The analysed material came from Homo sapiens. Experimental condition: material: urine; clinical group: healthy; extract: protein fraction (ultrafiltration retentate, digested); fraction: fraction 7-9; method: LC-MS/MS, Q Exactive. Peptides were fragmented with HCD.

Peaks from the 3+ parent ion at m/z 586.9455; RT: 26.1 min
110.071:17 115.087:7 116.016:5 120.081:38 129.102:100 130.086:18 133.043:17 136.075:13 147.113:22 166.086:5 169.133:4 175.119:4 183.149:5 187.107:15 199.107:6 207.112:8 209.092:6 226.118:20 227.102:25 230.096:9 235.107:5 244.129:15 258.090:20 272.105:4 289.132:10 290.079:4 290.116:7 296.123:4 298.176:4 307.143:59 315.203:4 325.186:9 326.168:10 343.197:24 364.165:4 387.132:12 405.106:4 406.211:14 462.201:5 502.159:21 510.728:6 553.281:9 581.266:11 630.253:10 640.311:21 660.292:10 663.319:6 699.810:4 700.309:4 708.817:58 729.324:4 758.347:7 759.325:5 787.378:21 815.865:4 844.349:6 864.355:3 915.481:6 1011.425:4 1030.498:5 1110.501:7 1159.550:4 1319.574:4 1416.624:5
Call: KDVPC[+57.0215]EDKFSFVC[+57.0215]K
Probability correct: 99%
Other contenders: none in contention
Elemental formula: C77H119N19O24S2
Precursor error: +1.7 ppm
Explained intensity: 83%
Bond coverage: 13 of 13
Taxon: Homo sapiens
Neutral mass: 1757.815 Da
Stretches of unproven order: none
Peak labels:
120.081  imm. F
129.102  y1-H2O
130.086  y1-NH3
133.043  imm. C(cam)
147.113  y1
207.112  int(FS-CO)
226.118  b2-H2O
227.102  b2-NH3
230.096  int(PC[+57.0215]-CO)
235.107  int(FS)
244.129  b2
258.090  int(PC[+57.0215])
289.132  y2-H2O
290.079  int(C[+57.0215]E)
290.116  y2-NH3
307.143  y2
315.203  a3
325.186  b3-H2O
326.168  b3-NH3
343.197  b3
387.132  int(PC[+57.0215]E)
405.106  int(C[+57.0215]ED)
406.211  y3
502.159  int(PC[+57.0215]ED)
553.281  y4
581.266  p-NH3+++
630.253  int(PC[+57.0215]EDK)
640.311  y5
660.292  y10++
699.810  y11-H2O++
700.309  y11-NH3++
708.817  y11++
729.324  b6
758.347  y12++
787.378  y6
815.865  y13++
844.349  b7
915.481  y7
1030.498  y8
1159.550  y9
1319.574  y10
1416.624  y11